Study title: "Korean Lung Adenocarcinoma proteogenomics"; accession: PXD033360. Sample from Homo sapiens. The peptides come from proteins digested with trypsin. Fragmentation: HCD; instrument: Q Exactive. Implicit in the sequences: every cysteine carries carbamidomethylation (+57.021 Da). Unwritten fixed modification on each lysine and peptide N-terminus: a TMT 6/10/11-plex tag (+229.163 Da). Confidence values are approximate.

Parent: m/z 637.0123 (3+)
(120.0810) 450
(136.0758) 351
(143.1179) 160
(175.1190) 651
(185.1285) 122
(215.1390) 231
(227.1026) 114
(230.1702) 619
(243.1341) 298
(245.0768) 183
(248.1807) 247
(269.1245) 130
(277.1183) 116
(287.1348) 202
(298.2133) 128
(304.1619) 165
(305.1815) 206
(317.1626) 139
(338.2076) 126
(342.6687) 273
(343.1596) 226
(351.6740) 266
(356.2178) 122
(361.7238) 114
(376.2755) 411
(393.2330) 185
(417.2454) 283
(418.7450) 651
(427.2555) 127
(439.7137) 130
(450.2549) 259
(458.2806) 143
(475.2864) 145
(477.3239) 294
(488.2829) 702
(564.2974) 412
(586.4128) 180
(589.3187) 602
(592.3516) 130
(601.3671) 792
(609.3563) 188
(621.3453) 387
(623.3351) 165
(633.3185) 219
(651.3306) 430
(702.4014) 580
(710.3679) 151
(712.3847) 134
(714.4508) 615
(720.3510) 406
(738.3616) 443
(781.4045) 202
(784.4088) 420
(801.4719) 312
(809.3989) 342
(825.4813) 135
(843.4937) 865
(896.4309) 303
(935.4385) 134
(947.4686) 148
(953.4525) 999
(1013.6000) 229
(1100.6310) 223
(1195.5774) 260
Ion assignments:
- y1 +R, 175.1190
- y2 +E, 304.1619
- y3 +I, 417.2454
- y4 +A, 488.2829
- y5 +L, 601.3671
- y6 +I, 714.4508
- y7 +E, 843.4937
- y9 +GI, 1013.6000
- y10 +S, 1100.6310
- b1 +Y, 393.2330
- b2 +G, 450.2549
- b3 +N, 564.2974
- b4 +S, 651.3306
- b5 +S, 738.3616
- b6 +A, 809.3989
- b7 +S, 896.4309
- b8 +G, 953.4525
- b10 +IE, 1195.5774
- y2-NH3, 287.1348
- y7-H2O, 825.4813
- y12-NH3^2, 621.3453
- b4-H2O, 633.3185
- b5-H2O, 720.3510
- b8-H2O, 935.4385
- a4, 623.3351
- a5, 710.3679
- a6, 781.4045
- internal-LA, 185.1285
- internal-IE-CO, 215.1390
- internal-IE, 243.1341
- internal-ILA, 298.2133
- internal-IEI-H2O, 338.2076
- internal-IEI, 356.2178
- internal-EILA, 427.2555
- Y immonium, 136.0758
- tag ion, 230.1702
Proposed peptide: YGNSSASGIEILAIER (confidence 99%)
Modifications: only the fixed ones; Elemental formula: C80[13C]4H138N21[15N]O28; Error: -0.2 ppm; Share of listed intensity explained: 63%; Cleavages seen: 15 of 15; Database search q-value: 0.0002; Source protein: TBC1 domain family member 23 (TBC1D23, Q9NUY8); Protein positions: 658-673